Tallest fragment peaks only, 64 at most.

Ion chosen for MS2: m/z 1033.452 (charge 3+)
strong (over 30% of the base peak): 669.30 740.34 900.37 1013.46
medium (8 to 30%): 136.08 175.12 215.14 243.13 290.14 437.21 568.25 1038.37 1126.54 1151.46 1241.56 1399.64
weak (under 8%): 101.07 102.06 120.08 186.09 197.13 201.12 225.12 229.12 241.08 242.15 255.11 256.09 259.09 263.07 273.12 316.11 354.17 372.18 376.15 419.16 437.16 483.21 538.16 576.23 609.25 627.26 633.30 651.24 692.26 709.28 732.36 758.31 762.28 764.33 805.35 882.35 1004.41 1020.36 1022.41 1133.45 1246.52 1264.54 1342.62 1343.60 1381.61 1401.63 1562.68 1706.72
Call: ELEEGSMM(ox)DLIQGSYGTDLLC(cam)ATMFDR
Confidence: probable, 85%
Other possibilities: ELEEGSM(ox)MDLIQGSYGTDLLC(cam)ATMFDR (outside chance, 10%)
Calculated monoisotopic mass: 3097.3389 Da; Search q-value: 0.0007; From protein: Acetyl-CoA carboxylase, putative (Tb08.10K10.720, Q57YR7); Protein positions: 953-979; Order not fixed by the main ion series: E1-L2, E4-D9, Q12-S14
Annotation under the best match: 175.12 = y1; 290.14 = y2; 437.21 = y3; 568.25 = y4; 669.30 = y5; 740.34 = y6; 900.37 = y7; 1013.46 = y8; 1126.54 = y9; 1241.56 = y10; 1342.62 = y11; 1399.64 = y12; 1562.68 = y13; 243.13 = b2; 372.18 = b3; 1038.37 = b9; 1151.46 = b10; 1264.54 = b11; 273.12 = y2-NH3; 882.35 = y7-H2O; 1381.61 = y12-H2O; 225.12 = b2-H2O; 354.17 = b3-H2O; 483.21 = b4-H2O; 627.26 = b6-H2O; 758.31 = b7-H2O; 1020.36 = b9-H2O; 1133.45 = b10-H2O; 1246.52 = b11-H2O; 102.06 = a1; 215.14 = a2; 186.09 = internal-QG; 201.12 = internal-DL-CO; 229.12 = internal-DL; 241.08 = internal-EE-H2O; 242.15 = internal-IQ; 259.09 = internal-EE; 263.07 = internal-M(ox)D; 316.11 = internal-EEG; 376.15 = internal-M(ox)DL; 437.16 = internal-YGTD; 101.07 = imm. Q; 120.08 = imm. F; 136.08 = imm. Y

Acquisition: The sample was sourced from Trypanosoma brucei. Experimental condition: material: cells; time: bloodstream form. Proteins were subjected to digestion with trypsin. Note that the instrument was Q Exactive. Charge deconvolution was applied to those fragments whose charge was readable.